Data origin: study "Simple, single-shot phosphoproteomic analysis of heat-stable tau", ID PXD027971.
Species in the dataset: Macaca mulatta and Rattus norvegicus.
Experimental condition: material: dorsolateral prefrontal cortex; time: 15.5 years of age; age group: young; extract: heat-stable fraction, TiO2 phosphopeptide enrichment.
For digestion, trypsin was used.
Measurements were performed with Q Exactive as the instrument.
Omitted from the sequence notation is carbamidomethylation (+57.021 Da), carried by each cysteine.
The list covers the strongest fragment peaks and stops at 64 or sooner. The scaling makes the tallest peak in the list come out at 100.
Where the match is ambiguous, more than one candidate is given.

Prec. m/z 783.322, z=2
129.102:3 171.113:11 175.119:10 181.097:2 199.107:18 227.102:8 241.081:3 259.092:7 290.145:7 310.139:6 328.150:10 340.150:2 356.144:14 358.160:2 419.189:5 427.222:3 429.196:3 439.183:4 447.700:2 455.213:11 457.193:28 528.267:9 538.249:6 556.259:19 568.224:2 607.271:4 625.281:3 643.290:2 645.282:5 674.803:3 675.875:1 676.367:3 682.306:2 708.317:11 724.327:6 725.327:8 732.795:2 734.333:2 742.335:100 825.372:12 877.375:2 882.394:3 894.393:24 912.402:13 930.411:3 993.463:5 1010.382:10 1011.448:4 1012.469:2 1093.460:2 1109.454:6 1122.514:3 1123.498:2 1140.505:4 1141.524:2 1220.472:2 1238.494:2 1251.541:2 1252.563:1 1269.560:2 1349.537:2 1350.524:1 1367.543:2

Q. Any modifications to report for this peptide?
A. Yes, report phosphorylation on T7.

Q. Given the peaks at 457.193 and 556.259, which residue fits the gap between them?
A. The separation is 99.066, consistent with valine (V) at residue mass 99.068.

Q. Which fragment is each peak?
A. y1 175.119 | y2 290.145 | y3 419.189 | y5 645.282 | y6 742.335 | y8 1010.382 | y9 1109.454 | y10 1238.494 | y11 1367.543 | y12++ 732.795 | b2 199.107 | b3 328.150 | b4 457.193 | b5 556.259 | b6 643.290 | y6-H2O 724.327 | y7-H3PO4 825.372 | y8-H3PO4 912.402 | y10-H3PO4 1140.505 | y10-H2O 1220.472 | y11-H3PO4 1269.560 | y11-H2O 1349.537 | b2-H2O 181.097 | b3-H2O 310.139 | b4-H2O 439.183 | b5-H2O 538.249 | b6-H2O 625.281 | a2 171.113 | a4 429.196 | a5 528.267 | precursor-H3PO4++ 734.333 | internal PE 227.102 | internal EE-H2O 241.081 | internal EE 259.092 | internal EEV-H2O 340.150 | internal PEE 356.144 | internal EEV 358.160 | internal PEEV 455.213 | internal PPEED 568.224

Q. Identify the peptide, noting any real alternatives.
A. TPEEVST(+79.97)PPEEDR (confidence 98%)

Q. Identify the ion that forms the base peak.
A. The ion y6 gives the peak at m/z 742.335; it corresponds to the last 6 residues (PPEEDR), charge 1+.

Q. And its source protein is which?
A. Ankyrin 2 (ANK2, F7H4E8, Macaca mulatta), residues 3793 to 3805 (other genes whose proteins hold it: 1).